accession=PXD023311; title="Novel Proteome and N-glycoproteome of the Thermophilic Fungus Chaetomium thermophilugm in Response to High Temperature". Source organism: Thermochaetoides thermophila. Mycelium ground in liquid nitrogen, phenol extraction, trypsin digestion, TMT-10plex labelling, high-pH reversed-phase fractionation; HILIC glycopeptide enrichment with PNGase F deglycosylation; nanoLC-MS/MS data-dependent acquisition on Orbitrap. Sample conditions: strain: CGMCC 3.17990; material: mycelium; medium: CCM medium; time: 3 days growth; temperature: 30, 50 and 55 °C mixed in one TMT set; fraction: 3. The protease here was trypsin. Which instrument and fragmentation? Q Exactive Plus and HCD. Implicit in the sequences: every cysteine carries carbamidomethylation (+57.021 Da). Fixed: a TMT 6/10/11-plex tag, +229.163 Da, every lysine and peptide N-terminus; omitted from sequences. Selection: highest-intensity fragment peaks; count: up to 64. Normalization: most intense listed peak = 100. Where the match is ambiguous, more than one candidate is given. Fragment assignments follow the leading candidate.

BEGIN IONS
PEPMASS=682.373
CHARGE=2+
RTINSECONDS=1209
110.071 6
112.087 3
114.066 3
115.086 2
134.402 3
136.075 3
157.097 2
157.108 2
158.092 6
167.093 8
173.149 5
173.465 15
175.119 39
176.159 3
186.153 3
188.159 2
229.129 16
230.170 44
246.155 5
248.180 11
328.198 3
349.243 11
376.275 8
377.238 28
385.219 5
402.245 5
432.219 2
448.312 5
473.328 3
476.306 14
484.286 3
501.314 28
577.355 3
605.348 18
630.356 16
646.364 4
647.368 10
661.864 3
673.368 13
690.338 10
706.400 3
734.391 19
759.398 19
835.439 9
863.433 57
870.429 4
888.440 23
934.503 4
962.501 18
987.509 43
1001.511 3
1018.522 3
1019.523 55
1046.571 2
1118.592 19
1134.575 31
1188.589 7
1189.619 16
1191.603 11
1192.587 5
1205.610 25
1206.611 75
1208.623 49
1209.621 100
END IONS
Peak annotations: 112.087: imm(R-NH3) | 157.097: internal VG | 157.108: y1-H2O | 158.092: y1-NH3 | 175.119: y1 | 229.129: y2-NH3 | 230.170: whole tag | 246.155: y2 | 328.198: y3-NH3 | 349.243: a1 | 377.238: b1 | 385.219: y4-NH3 | 402.245: y4 | 448.312: a2 | 476.306: b2 | 484.286: y5-NH3 | 501.314: y5 | 577.355: a3 | 605.348: b3 | 630.356: y6 | 673.368: precursor-H2O++ | 706.400: a4 | 734.391: b4 | 759.398: y7 | 835.439: a5 | 863.433: b5 | 870.429: y8-H2O | 888.440: y8 | 934.503: a6 | 962.501: b6 | 987.509: y9 | 1001.511: b7-H2O | 1019.523: b7 | 1118.592: b8 | 1189.619: b9
Candidate peptides:
- FVEEEVGVAR, probability 99%
Modifications: only the fixed ones
Monoisotopic mass: 1362.7346 Da
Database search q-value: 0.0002
Protein's organism: Chaetomium thermophilum
Neutral mass: 1362.731 Da
Order taken from the database: none